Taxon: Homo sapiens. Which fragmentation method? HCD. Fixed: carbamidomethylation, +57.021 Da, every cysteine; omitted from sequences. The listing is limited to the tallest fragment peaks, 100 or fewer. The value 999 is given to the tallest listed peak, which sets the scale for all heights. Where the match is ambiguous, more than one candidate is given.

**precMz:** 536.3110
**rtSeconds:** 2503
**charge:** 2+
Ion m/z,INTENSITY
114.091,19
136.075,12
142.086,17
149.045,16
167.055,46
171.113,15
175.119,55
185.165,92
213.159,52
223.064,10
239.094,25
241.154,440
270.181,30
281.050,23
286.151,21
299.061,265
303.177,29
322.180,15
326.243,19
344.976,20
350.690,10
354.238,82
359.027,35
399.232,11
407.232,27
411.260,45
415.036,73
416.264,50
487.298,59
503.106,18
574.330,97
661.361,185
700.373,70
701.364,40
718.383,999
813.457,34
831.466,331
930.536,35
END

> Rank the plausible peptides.
[+42.0106]-VVLGSSALQR
Chance of being right: 0.99

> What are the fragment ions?
a_1	114.091
b_1	142.086
int LG	171.113
y_1	175.119
a_2	213.159
b_2	241.154
int VLG	270.181
y_2-NH3	286.151
y_2	303.177
y_6-H2O++	322.180
a_3	326.243
y_7-H2O++	350.690
b_3	354.238
y_3-NH3	399.232
y_8-H2O++	407.232
b_4	411.260
y_3	416.264
y_4	487.298
y_5	574.330
y_6	661.361
y_7-H2O	700.373
y_7	718.383
y_8-H2O	813.457
y_8	831.466
y_9	930.536

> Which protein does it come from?
NADH-ubiquinone oxidoreductase 75 kDa subunit, mitochondrial (NDUFS1, P28331), residues 474 to 483.

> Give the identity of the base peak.
m/z: 718.383 | Ion: y_7 | Description: the last 7 residues (GSSALQR), charge 1+

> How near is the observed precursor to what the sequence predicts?
Theory gives m/z 536.3115; the error is then -0.9 ppm.